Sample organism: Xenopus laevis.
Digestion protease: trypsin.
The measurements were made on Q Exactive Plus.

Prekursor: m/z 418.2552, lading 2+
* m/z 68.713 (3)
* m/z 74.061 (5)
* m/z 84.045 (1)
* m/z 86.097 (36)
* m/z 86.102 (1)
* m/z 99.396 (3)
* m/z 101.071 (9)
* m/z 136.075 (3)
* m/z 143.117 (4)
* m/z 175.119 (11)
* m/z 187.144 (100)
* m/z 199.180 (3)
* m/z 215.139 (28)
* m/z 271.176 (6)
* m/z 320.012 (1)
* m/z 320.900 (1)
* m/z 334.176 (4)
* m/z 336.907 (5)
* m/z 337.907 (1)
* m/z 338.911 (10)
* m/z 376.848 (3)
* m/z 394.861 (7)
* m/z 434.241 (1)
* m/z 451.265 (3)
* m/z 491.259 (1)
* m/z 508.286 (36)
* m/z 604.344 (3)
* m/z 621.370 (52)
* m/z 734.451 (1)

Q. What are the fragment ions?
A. 74.06 a1+; 86.10 Imm-L/I; 136.08 Imm-Y; 175.12 y1+; 187.14 a2+; 215.14 b2+; 271.18 y2-NH3+; 334.18 int(IGY); 434.24 y3-NH3+; 451.27 y3+; 491.26 y4-NH3+; 508.29 y4+; 604.34 y5-NH3+; 621.37 y5+; 734.45 y6+

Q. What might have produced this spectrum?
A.
1. TLIGYLR - 99%